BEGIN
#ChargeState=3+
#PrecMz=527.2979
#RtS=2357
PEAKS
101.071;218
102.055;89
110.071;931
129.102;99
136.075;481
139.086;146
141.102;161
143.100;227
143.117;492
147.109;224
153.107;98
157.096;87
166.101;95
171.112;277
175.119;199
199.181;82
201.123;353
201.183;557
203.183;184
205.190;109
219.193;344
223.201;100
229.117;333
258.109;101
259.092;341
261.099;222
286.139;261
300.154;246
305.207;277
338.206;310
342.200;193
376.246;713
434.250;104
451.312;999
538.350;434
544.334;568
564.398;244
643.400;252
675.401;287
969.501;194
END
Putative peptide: VADLLVYMHSK[iTRAQ8plex]
P(correct): 0.99
Lower-ranked matches: none
Modifications: an iTRAQ 8-plex tag on K11 | Molecular formula: C65[13C]7H118N17[15N]O19S | Monoisotopic mass: 1578.8747 Da | Matched intensity: 50% | Source protein: glyceraldehyde-3-phosphate dehydrogenase (phosphorylating) (Q8AY85) | Observed mass: 1578.872 Da | Order taken from the database: V1-A2, L4-V6, Y7-M8
Annotated peaks: 110.07 is Imm-H, 136.08 is Imm-Y, 143.12 is a2+, 171.11 is b2+, 201.12 is internal DL-CO, 229.12 is internal DL, 286.14 is b3+, 300.15 is internal ADL, 338.21 is y3++, 342.20 is internal DLL, 451.31 is y1+, 538.35 is y2+, 675.40 is y3+, 969.50 is y5+

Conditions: Species: Ctenopharyngodon idella. enzyme=trypsin. Note that the instrument was Q Exactive.